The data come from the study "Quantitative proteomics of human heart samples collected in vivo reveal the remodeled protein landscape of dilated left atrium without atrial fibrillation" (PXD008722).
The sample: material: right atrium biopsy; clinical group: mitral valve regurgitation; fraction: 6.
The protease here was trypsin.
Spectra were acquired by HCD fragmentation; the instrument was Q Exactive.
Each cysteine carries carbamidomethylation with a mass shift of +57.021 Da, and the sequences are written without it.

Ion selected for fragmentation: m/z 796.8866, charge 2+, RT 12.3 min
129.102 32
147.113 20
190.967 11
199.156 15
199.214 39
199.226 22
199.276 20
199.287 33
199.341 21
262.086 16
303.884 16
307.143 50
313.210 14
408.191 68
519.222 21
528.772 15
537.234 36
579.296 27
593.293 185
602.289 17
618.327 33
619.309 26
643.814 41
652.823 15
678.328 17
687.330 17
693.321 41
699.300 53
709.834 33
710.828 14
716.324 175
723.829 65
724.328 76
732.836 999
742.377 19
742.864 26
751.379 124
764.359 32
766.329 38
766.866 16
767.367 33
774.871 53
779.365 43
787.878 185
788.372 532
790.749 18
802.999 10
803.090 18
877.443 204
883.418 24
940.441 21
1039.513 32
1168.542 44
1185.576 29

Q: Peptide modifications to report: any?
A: Modifications to report: none.

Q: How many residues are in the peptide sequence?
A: A total of 13 residues.

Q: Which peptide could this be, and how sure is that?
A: RRQCDLAGVETCK, 0.99

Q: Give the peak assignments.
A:
y1-H2O	129.10
y1	147.11
int(TC)	262.09
y2	307.14
b2	313.21
y3	408.19
y4-H2O	519.22
b9(2+)	528.77
y4	537.23
b10(2+)	593.29
b11(2+)	643.81
y6	693.32
b5-NH3	699.30
y12-H2O(2+)	709.83
b5	716.32
b12(2+)	723.83
b12(2+) M+1	724.33
y7	764.36
parent-H2O(2+)	787.88
parent-NH3(2+)	788.37
y8	877.44
b7-NH3	883.42
b8-NH3	940.44
b9-NH3	1039.51
b10-NH3	1168.54
b10	1185.58

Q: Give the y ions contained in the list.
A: y1, y2, y3, y4, y6, y7 and y8.